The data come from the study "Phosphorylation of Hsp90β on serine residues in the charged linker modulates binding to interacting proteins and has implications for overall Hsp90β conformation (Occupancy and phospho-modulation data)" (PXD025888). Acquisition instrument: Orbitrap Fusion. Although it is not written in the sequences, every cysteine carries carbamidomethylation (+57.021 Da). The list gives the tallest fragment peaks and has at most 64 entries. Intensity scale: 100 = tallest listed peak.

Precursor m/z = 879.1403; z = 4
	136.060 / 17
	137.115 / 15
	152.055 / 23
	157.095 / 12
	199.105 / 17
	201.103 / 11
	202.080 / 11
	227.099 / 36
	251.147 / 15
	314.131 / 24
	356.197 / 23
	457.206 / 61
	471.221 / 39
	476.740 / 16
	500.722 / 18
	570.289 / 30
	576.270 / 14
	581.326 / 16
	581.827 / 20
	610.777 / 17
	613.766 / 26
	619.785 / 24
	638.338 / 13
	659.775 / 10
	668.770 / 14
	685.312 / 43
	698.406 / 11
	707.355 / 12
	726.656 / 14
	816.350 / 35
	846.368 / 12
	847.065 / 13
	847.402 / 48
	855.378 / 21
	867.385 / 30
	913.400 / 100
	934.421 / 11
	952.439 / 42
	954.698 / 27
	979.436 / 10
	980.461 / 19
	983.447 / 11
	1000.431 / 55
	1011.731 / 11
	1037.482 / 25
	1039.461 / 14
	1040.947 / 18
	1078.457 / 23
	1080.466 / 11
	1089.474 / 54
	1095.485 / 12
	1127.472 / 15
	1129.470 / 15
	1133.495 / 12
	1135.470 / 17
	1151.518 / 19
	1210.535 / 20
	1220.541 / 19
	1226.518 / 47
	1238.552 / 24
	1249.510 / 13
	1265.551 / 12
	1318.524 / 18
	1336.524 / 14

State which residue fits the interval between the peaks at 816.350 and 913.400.
The peaks are 97.050 apart, matching proline (P) with residue mass 97.053.

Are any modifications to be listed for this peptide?
Yes. What should be reported: a heavy SILAC label on R3, phosphorylation on S6, a heavy SILAC label on K16 and a heavy SILAC label on K30.

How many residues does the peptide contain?
It has 30 residues.

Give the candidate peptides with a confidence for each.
{"LTR(+10)QES(ph)CLGNSPPFEK(+8)ESEPESPMDVDNSK(+8)": "95%"}

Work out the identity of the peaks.
137.115	y1-H2O
199.105	int. EP-CO
202.080	int. NS
227.099	int. EP
314.131	int. SEP
356.197	y3
457.206	y8^2+
471.221	y4
500.722	y9^2+
570.289	y5
576.270	b10-H3PO4^2+
613.766	y11^2+
619.785	b11-H3PO4^2+
638.338	b5
659.775	b11-H2O^2+
668.770	b11^2+
685.312	y6
707.355	b6-H3PO4
726.656	y19^3+
816.350	y7
867.385	b7-H3PO4
913.400	y8
980.461	b8-H3PO4
1000.431	y9
1037.482	b9-H3PO4
1040.947	y18^2+
1078.457	b8
1080.466	y19-H2O^2+
1089.474	y19^2+
1095.485	b19-H3PO4^2+
1129.470	y10
1135.470	b9
1151.518	b10-H3PO4
1226.518	y11
1238.552	b11-H3PO4
1249.510	b10
1318.524	b11-H2O
1336.524	b11

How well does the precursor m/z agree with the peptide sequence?
m/z (calc) = 879.1404; error = -0.1 ppm.